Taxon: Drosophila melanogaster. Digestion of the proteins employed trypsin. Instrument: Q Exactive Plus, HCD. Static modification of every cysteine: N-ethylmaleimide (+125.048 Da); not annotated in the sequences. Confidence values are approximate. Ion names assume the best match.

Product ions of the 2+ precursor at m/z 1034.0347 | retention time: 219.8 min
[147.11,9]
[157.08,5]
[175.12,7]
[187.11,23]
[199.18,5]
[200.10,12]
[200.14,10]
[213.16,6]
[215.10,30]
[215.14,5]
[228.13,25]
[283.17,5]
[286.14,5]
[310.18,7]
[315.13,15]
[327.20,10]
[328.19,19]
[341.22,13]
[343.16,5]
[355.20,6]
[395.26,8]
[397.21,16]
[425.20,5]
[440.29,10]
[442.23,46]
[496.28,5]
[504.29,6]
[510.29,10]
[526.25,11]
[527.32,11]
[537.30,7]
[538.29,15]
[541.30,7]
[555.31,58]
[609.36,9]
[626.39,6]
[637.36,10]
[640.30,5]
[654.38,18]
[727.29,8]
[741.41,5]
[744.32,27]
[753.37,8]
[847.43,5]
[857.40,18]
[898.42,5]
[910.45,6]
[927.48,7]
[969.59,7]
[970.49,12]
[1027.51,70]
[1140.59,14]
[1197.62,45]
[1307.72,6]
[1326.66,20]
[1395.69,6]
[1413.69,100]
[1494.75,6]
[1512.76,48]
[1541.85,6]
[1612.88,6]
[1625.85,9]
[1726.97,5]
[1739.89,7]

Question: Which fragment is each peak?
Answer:
y1: 147.11
a2: 187.11
internal-LN-CO: 200.14
internal-VL: 213.16
b2: 215.10
internal-LN: 228.13
y2: 310.18
internal-VLN: 327.20
b3: 328.19
internal-LNL: 341.22
y3: 397.21
b4-NH3: 425.20
internal-VLNL: 440.29
b4: 442.23
y4: 526.25
a5: 527.32
b5-H2O: 537.30
b5-NH3: 538.29
b5: 555.31
a6: 626.39
b6-NH3: 637.36
b6: 654.38
y5-NH3: 727.29
b7: 741.41
y5: 744.32
y6: 857.40
b9-NH3: 910.45
b9: 927.48
y7: 970.49
y8: 1027.51
y9: 1140.59
y10: 1197.62
y11: 1326.66
y12-H2O: 1395.69
y12: 1413.69
y13-H2O: 1494.75
y13: 1512.76
y14: 1625.85
y15: 1739.89

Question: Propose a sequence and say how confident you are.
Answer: DVLNLVSEGIGLIW[Dioxidation]ESYK - probable

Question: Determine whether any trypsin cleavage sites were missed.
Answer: None present.

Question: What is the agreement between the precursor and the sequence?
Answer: Calculation gives m/z 1034.0359, hence an error of -1.1 ppm.